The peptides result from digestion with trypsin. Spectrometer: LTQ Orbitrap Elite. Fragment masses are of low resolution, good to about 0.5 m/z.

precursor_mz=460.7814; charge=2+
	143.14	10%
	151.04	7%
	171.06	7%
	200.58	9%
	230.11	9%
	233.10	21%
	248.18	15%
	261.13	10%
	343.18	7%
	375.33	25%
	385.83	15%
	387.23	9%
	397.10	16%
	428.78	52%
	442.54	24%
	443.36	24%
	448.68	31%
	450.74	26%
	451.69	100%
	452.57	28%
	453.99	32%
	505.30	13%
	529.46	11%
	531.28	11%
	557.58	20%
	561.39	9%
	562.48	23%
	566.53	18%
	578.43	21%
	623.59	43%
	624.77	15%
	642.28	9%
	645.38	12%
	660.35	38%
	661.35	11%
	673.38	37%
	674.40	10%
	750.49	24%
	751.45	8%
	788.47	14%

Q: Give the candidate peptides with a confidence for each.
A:
#1 GLGDR(+6)PAPK(+4), probability 99%

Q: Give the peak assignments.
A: 143.14 (a2) | 151.04 (y1) | 171.06 (b2) | 230.11 (y2-H2O) | 248.18 (y2) | 343.18 (b4) | 385.83 (b8 2+) | 451.69 (parent-H2O 2+) | 505.30 (b5) | 561.39 (y5-NH3) | 578.43 (y5) | 645.38 (a7) | 673.38 (b7) | 674.40 (b7 iso1) | 750.49 (y7) | 751.45 (y7 iso1)

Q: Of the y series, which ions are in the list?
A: y1, y2, y5 and y7.

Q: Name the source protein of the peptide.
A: ATPase family AAA domain-containing protein 3A (ATAD3A, Q9NVI7), residues 36 to 44; the same sequence is also encoded elsewhere (other genes: 1).

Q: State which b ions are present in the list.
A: b2, b4, b5, b7 and b8.

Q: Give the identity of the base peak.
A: The peak at m/z 451.69 belongs to parent-H2O 2+, i.e. the whole peptide after loss of water.